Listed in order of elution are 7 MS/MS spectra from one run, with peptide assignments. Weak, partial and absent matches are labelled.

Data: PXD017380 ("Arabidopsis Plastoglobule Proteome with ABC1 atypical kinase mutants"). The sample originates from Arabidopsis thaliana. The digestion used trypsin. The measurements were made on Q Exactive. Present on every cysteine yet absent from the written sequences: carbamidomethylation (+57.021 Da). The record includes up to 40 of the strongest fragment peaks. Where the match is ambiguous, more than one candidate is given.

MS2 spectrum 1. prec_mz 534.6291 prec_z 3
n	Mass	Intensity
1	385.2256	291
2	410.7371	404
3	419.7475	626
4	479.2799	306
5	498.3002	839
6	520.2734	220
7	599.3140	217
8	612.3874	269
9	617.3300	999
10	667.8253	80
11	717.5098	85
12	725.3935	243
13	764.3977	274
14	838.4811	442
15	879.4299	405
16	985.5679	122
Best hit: LRDLPKDFPSTNAK, 0.90
PTMs: none
Share of listed intensity explained: 83%
Ions assigned: 520.27 [y5], 617.33 [y6], 764.40 [y7], 879.43 [y8], 385.23 [b3], 498.30 [b4], 838.48 [b7], 419.75 [b7++], 985.57 [b8], 599.31 [y6-H2O], 410.74 [b7-H2O++]

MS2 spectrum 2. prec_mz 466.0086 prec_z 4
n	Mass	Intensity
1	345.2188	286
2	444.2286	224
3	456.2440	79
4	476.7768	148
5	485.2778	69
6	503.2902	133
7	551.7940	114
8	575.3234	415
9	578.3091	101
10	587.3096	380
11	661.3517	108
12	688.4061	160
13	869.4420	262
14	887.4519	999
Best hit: FKALDLASKPEGTGTPTK, 0.90
PTMs: none
Share of listed intensity explained: 93%
Ions assigned: 345.22 [y3], 503.29 [y5], 661.35 [y7], 887.45 [y9], 444.23 [y9++], 551.79 [y11++], 587.31 [y12++], 575.32 [b5], 688.41 [b6], 485.28 [y5-H2O], 869.44 [y9-H2O], 578.31 [y12-H2O++]

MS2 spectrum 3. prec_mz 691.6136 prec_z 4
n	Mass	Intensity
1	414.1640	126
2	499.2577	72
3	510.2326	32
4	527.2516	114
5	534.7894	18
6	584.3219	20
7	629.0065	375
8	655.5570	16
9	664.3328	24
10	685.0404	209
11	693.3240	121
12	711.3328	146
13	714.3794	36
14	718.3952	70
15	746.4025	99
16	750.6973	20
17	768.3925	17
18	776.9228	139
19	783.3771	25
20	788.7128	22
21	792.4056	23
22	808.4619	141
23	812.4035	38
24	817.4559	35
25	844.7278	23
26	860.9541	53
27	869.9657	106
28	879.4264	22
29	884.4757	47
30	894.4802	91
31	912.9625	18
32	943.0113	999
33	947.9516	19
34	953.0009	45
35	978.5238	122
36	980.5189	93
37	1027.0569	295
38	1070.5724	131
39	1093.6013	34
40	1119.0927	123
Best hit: SPNDLPSPAPGDTRHKLYVSNLAWK, 0.99
PTMs: none
Share of listed intensity explained: 80%
Ions assigned: 718.40 [y6], 817.46 [y7], 980.52 [y8], 1093.60 [y9], 808.46 [y13++], 894.48 [y15++], 943.01 [y16++], 629.01 [y16+++], 978.52 [y17++], 1027.06 [y18++], 685.04 [y18+++], 1070.57 [y19++], 1119.09 [y20++], 746.40 [y20+++], 414.16 [b4], 527.25 [b5], 711.33 [b7], 879.43 [b9], 693.32 [b7-H2O]

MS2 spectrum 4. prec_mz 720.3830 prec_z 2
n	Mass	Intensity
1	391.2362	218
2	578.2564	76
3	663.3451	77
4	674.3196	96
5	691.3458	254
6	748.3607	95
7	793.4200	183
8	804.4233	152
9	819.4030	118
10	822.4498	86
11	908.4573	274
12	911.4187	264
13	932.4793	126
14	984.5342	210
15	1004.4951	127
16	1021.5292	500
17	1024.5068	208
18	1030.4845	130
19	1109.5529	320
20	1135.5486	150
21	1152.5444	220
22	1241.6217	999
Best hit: VVGYLDNKGYLQA, 0.90
PTMs: none
Share of listed intensity explained: 49%
Ions assigned: 793.42 [y7], 908.46 [y8], 1021.53 [y9], 1241.62 [y11], 1109.55 [b10], 1004.50 [y9-NH3]

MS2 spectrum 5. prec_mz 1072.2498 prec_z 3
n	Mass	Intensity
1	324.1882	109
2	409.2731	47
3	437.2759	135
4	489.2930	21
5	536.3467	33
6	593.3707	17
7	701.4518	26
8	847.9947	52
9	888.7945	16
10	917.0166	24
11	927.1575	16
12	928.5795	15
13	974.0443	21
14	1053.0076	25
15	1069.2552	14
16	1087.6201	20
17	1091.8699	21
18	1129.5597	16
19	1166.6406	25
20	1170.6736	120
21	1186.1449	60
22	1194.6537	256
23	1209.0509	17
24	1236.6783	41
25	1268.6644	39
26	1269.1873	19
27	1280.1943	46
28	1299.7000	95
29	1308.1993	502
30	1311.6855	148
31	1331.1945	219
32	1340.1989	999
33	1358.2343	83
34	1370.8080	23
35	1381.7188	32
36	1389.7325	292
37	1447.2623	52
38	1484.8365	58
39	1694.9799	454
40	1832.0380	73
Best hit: [Gln->pyro-Glu]-QIVLVGSM[Oxidation]GGTNINHPLNSIGNANILVWKR, 0.90
PTMs: cyclisation to pyroglutamate on the N-terminus and oxidation on M8
Share of listed intensity explained: 84%
Ions assigned: 489.29 [y3], 701.45 [y5], 928.58 [y7], 1170.67 [y10], 1370.81 [y12], 1484.84 [y13], 1694.98 [y15], 847.99 [y15++], 1832.04 [y16], 1194.65 [y22++], 1311.69 [y24++], 1340.20 [y25++], 1389.73 [y26++], 324.19 [b3], 437.28 [b4], 536.35 [b5], 593.37 [b6], 1186.14 [y22-NH3++], 1308.20 [y25-CH4SO++], 1331.19 [y25-H2O++]

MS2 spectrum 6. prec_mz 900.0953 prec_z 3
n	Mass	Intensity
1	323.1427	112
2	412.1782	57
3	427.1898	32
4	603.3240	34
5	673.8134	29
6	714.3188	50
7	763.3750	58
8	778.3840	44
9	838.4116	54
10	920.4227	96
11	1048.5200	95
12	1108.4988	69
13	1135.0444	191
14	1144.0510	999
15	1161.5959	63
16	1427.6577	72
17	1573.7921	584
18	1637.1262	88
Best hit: EGPGAPGGQSWTPEWLKFDNSYFK, 0.60
Ions assigned: 920.42 [y7], 1048.52 [y8], 1161.60 [y9], 1573.79 [y12], 1144.05 [y19++], 412.18 [b5], 778.38 [y12-H2O++], 1135.04 [y19-H2O++], 323.14 [b4-H2O], 1108.50 [b12-NH3]

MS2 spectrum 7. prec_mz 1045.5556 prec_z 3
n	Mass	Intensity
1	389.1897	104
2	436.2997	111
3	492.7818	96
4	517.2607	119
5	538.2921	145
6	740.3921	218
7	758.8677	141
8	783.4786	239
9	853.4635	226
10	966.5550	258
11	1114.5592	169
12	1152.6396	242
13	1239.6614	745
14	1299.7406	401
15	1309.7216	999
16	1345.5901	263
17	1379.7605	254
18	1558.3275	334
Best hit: TISSQPPLKFSLPADNAQSWLLTTYLDK, 0.90
PTMs: none
Share of listed intensity explained: 71%
Ions assigned: 538.29 [y4], 740.39 [y6], 853.46 [y7], 966.56 [y8], 1152.64 [y9], 1239.66 [y10], 1309.72 [y23++], 517.26 [b5], 1299.74 [b12], 1379.76 [b13-NH3]